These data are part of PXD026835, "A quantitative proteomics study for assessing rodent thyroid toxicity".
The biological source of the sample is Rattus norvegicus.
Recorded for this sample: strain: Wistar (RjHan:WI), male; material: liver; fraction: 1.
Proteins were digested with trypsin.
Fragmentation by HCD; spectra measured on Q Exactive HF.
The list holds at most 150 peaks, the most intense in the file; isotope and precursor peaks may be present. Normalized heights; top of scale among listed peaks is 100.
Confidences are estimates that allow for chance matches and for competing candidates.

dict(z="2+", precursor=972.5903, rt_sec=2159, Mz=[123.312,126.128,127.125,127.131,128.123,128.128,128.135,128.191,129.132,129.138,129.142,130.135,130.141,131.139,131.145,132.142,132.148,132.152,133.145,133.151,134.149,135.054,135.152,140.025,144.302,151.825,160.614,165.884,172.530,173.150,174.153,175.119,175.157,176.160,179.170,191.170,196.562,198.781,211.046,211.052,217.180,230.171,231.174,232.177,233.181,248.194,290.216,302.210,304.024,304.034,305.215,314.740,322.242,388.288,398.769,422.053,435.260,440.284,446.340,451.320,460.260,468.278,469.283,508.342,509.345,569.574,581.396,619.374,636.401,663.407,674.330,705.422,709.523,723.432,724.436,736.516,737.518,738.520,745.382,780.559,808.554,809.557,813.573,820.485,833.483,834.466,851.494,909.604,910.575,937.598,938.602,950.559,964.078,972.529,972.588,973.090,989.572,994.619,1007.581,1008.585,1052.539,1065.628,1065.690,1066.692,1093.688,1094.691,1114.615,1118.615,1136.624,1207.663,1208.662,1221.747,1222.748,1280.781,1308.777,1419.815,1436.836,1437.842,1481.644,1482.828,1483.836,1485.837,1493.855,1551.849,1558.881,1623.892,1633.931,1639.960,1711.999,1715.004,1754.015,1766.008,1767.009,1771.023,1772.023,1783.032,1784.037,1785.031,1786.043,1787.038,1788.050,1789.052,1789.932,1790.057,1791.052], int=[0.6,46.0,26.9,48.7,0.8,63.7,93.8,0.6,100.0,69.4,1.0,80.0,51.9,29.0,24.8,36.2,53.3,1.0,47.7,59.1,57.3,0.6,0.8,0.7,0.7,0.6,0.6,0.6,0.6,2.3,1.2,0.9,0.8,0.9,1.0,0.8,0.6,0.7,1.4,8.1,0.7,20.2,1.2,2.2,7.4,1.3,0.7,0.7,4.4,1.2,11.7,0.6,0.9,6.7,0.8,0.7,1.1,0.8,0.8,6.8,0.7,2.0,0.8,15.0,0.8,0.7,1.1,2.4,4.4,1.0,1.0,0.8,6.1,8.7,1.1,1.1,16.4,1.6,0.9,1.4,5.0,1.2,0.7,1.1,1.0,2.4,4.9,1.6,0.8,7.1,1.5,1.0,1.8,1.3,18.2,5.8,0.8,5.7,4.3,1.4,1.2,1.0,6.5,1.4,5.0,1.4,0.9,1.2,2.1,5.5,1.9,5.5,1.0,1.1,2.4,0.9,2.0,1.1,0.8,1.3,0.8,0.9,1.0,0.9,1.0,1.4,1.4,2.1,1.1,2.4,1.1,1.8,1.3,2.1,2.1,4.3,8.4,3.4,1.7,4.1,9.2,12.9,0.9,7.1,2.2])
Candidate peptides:
  [+304.2071]-K[+304.2071]AEGVQSQGK[+304.2071] - high
Modifications: a TMTpro tag on the N-terminus, a TMTpro tag on K1 and a TMTpro tag on K10; Formula: C66[13C]21H149N17[15N]6O25; Calculated monoisotopic mass: 1943.1622 Da; Backbone bonds with an ion: 9 of 9; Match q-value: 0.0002; Protein: Ribosome-binding protein 1 (Rrbp1, F1M853); Protein's organism: Rattus norvegicus
Fragment assignments: 126.128 [reporter], 127.125 [reporter], 127.131 [reporter], 128.123 [reporter], 128.128 [reporter], 128.135 [reporter], 129.132 [reporter], 129.138 [reporter], 129.142 [reporter], 130.135 [reporter], 130.141 [reporter], 131.139 [reporter], 131.145 [reporter], 132.142 [reporter], 132.148 [reporter], 132.152 [reporter], 133.145 [reporter], 133.151 [reporter], 134.149 [reporter], 135.152 [reporter], 305.215 [whole tag], 451.320 [y1], 508.342 [y2], 509.345 [y2 iso1], 619.374 [y3-NH3], 636.401 [y3], 705.422 [y4-H2O], 709.523 [a1], 723.432 [y4], 724.436 [y4 iso1], 737.518 [b1], 738.520 [b1 iso1], 780.559 [a2], 808.554 [b2], 809.557 [b2 iso1], 833.483 [y5-H2O], 834.466 [y5-NH3], 851.494 [y5], 909.604 [a3], 937.598 [b3], 938.602 [b3 iso1], 950.559 [y6], 964.078 [precursor-NH3 2+], 972.588 [precursor 2+], 973.090 [precursor 2+ iso1], 989.572 [y7-H2O], 994.619 [b4], 1007.581 [y7], 1008.585 [y7 iso1], 1065.690 [a5], 1066.692 [a5 iso1], 1093.688 [b5], 1094.691 [b5 iso1], 1118.615 [y8-H2O], 1136.624 [y8], 1207.663 [y9], 1208.662 [y9 iso1], 1221.747 [b6], 1222.748 [b6 iso1], 1280.781 [a7], 1308.777 [b7], 1419.815 [b8-NH3], 1436.836 [b8], 1437.842 [b8 iso1], 1493.855 [b9]